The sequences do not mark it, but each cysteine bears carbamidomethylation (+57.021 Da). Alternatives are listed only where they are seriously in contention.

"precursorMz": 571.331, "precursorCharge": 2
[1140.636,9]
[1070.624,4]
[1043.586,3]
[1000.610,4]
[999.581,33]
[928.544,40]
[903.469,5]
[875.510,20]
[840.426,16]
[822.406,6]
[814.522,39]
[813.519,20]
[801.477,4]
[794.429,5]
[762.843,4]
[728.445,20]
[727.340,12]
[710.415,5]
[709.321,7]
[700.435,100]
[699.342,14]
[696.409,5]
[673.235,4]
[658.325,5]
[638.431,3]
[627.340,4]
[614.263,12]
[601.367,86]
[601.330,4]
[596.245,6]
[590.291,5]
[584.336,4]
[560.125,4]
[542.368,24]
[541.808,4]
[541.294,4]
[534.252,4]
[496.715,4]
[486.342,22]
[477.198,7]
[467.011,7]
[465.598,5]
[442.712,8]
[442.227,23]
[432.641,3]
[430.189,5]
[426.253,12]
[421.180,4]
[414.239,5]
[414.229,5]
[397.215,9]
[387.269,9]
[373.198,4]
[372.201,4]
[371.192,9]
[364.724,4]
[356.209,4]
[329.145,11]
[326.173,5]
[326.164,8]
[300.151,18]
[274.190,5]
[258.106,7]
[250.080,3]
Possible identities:
* AAADLVDVLVR, 0.99
Modifications: none
Chemical formula: C50H88N14O16
Calculated mass: 1140.6503 Da
Intensity explained: 50%
Bonds covered: 9 of 10
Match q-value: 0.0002
Protein: TadG/vWA-family protein CpaL (cpaL, A0A0H3C404)
Protein positions: 177-187
Taxon: Caulobacter vibrioides
Precursor neutral mass: 1140.647 Da
Specificity: one end was not made by the enzyme
Order not shown by the fragments: V10-R11
Interpreted peaks: y(2) (274.190), y(3) (387.269), y(4) (486.342), y(5) (601.367), y(6) (700.435), y(7) (813.519), y(8) (928.544), y(9) (999.581), y(10) (1070.624), b(4) (329.145), b(5) (442.227), b(6) (541.294), y(5)-NH3 (584.336), internal AAD (258.106), internal AADL (371.192)

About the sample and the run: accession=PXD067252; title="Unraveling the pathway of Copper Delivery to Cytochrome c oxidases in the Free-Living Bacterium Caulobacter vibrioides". The sample was obtained from Caulobacter vibrioides NA1000. Sample conditions: strain: NA1000; material: whole cells. The enzyme used for digestion was trypsin. Instrument: timsTOF Pro.